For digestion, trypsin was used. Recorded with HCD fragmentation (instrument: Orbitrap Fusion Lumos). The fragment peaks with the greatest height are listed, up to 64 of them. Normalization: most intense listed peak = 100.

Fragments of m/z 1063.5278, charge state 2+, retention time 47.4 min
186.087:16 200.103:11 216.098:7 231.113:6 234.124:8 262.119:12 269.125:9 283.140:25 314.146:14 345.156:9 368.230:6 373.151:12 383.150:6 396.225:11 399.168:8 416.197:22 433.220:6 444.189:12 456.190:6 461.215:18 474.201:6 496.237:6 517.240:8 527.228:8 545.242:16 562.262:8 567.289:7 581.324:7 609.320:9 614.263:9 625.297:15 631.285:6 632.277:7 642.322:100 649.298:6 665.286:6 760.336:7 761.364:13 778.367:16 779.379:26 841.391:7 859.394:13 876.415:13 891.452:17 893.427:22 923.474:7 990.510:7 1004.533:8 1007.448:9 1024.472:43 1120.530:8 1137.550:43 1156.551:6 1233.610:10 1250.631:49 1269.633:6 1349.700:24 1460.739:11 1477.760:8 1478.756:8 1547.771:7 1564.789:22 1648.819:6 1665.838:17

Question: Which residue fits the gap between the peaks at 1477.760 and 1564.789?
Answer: Between the peaks lies a gap of 87.029, matching serine (S), for which the residue mass is 87.032.

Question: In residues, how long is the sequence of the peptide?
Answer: Peptide length = 21 residues.

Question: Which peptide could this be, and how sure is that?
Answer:
* GAANFTSQVIIMNHPGQIGNG (almost certain)

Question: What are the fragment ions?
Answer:
- 642.322: y7
- 1250.631: y12
- 1137.550: y11
- 1024.472: y10
- 779.379: y8
- 283.140: internal-PGQ
- 1349.700: y13
- 1564.789: y15
- 893.427: y9
- 461.215: b5
- 1665.838: y16
- 186.087: internal-AN
- 625.297: y7-NH3
- 314.146: b4
- 876.415: b9
- 859.394: b9-NH3
- 262.119: internal-NF
- 444.189: b5-NH3
- 200.103: b3
- 396.225: internal-PGQI
- 1460.739: y14-NH3
- 562.262: b6
- 234.124: internal-NF-CO
- 1120.530: y11-NH3
- 1478.756: y14 M+1
- 1477.760: y14
- 216.098: internal-SQ
- 567.289: internal-PGQIGN
- 1547.771: y15-NH3
- 649.298: b7
- 496.237: internal-IMNH
- 433.220: a5
- 631.285: b7-H2O
- 383.150: internal-MNH
- 1648.819: y16-NH3